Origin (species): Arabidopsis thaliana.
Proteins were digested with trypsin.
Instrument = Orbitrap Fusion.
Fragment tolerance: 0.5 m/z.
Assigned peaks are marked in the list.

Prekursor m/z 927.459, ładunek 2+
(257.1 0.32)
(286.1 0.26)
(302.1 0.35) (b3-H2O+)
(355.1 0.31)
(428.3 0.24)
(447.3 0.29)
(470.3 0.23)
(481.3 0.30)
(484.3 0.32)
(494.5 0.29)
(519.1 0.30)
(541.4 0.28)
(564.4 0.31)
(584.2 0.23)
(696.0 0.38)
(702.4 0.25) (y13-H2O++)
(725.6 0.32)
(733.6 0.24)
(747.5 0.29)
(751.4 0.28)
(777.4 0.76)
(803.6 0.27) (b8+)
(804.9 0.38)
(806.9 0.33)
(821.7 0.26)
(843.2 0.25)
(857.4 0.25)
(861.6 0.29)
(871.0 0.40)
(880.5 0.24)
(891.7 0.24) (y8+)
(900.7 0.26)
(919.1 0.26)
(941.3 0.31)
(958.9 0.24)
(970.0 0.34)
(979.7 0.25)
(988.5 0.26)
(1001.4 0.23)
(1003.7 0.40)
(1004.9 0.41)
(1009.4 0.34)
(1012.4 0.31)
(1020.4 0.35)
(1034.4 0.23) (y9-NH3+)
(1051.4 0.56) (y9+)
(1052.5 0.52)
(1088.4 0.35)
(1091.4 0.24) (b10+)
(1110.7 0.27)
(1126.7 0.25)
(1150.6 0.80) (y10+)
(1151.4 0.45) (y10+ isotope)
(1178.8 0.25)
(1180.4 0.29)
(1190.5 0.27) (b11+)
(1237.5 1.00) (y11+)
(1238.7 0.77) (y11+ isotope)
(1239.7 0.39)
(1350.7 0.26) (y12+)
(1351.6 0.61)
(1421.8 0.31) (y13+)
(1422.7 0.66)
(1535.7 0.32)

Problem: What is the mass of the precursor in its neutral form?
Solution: Neutral mass = 2 × (m/z − 1.00728) = 1852.903 Da.

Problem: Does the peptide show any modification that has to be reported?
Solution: Affirmative: carbamidomethylation on C9.

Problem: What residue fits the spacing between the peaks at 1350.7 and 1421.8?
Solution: The gap equals 71.1 and corresponds to alanine (A), which has a residue mass of 71.0.

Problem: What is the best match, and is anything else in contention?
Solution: TSMIALSVC(+57.02)QVVDTSSR (confidence 99%)

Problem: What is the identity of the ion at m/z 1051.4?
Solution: The signal at m/z 1051.4 is annotated y9+: the last 9 residues (CQVVDTSSR), charge 1+.

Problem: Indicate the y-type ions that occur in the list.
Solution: y8, y9, y10, y11, y12 and y13.

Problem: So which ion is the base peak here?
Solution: mz=1237.5; ion=y11+; description=the last 11 residues (SVCQVVDTSSR), charge 1+